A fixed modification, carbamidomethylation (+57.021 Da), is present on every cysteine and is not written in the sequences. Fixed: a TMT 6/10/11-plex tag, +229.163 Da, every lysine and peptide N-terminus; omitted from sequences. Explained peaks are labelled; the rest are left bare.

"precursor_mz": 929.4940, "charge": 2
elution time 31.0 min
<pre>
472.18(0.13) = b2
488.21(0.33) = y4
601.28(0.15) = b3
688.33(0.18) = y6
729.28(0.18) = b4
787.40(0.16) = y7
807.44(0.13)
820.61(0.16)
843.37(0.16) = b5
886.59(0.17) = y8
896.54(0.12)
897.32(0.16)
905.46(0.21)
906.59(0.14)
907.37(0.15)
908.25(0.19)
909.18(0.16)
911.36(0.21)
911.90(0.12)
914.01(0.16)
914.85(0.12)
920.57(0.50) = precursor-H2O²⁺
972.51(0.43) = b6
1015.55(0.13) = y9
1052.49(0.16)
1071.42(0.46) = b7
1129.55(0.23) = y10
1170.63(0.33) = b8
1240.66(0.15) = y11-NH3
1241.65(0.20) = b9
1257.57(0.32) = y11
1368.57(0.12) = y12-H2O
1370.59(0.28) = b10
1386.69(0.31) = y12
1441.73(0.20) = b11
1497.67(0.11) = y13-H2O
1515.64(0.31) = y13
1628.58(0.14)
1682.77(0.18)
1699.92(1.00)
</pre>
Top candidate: LEEQNEVVAEAIER
Probability: 0.99
Modified residues: only the fixed ones | Chemical formula: C76[13C]4H133N20[15N]O29 | Calculated monoisotopic mass: 1856.9683 Da | Matched intensity: 61% | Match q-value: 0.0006 | Taxon: Escherichia coli | Order taken from the database: I12-R14

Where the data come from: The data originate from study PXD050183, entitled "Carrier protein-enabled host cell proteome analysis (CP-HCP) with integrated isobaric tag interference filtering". Sample organism: Escherichia coli. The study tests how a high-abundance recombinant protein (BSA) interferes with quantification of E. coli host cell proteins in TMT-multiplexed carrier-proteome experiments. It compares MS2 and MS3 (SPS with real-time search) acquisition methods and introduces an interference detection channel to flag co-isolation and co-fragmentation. Recorded for this sample: strain: DH5-alpha; material: cell lysate digest; medium: LB broth. Proteins were subjected to digestion with trypsin. Mass spectrometer: Orbitrap Fusion. Fragmentation method: CID. The fragment scans are low resolution (about ±0.5 m/z).